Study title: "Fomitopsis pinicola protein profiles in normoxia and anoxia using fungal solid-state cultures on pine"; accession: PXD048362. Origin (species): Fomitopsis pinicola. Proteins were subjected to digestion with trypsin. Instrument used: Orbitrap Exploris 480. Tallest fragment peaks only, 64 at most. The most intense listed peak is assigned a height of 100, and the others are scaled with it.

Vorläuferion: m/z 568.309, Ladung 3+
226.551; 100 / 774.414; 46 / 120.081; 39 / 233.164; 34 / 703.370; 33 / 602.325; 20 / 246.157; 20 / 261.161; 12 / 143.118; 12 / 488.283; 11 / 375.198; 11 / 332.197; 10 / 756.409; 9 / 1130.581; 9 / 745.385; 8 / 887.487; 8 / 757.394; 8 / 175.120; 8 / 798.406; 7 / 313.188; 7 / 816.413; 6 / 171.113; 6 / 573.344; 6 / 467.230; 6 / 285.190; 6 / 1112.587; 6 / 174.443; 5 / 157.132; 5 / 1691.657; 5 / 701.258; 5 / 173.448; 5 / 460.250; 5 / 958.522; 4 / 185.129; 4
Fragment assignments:
* 175.120 = y(1)+
* 246.157 = y(2)+
* 375.198 = y(3)+
* 488.283 = y(4)+
* 602.325 = y(5)+
* 703.370 = y(6)+
* 774.414 = y(7)+
* 887.487 = y(8)+
* 958.522 = y(9)+
* 1130.581 = y(11)+
* 261.161 = b(2)+
* 332.197 = b(3)+
* 460.250 = b(5)+
* 573.344 = b(6)+
* 745.385 = b(8)+
* 816.413 = b(9)+
* 756.409 = y(7)-H2O+
* 757.394 = y(7)-NH3+
* 1112.587 = y(11)-H2O+
* 798.406 = b(9)-H2O+
* 233.164 = a(2)+
* 143.118 = internal-GI-CO
* 157.132 = internal-LA-CO
* 171.113 = internal-GI
* 185.129 = internal-LA
* 313.188 = internal-LAAG
* 120.081 = immonium F
Top candidate: FLAAGIGDALATNLEAR
Posterior probability: 0.99
PTMs: none; Calculated mass: 1701.9050 Da; Bond coverage: 13 of 16; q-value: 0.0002; Precursor neutral mass: 1701.905 Da